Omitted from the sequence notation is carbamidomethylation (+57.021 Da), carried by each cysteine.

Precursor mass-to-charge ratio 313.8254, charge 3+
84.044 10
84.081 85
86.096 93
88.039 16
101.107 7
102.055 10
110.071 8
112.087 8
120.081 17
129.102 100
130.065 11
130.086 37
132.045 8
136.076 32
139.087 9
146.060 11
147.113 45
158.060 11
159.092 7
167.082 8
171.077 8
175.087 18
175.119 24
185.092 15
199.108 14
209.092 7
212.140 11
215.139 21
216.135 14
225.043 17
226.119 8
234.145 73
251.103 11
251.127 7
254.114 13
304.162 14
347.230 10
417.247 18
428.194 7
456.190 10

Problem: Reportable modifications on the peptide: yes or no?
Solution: Yes. To report: oxidation on M1 and oxidation on W4.

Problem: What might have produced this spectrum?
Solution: M[+15.9949]KDW[+15.9949]ISK 0.99

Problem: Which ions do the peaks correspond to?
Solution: 147.113 y1 | 234.145 y2 | 347.230 y3 | 129.102 y1-H2O | 130.086 y1-NH3 | 216.135 y2-H2O | 212.140 b2-CH4SO | 84.081 immonium K-NH3 | 86.096 immonium L/I | 88.039 immonium D | 101.107 immonium K | 159.092 immonium W

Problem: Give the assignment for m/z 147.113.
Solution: The peak at m/z 147.113 is assigned to y1, which represents the last residue (K), charge 1+.

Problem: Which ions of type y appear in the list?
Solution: y1, y2 and y3.

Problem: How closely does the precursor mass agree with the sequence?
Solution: +1.3 ppm, based on a calculated m/z of 313.8250.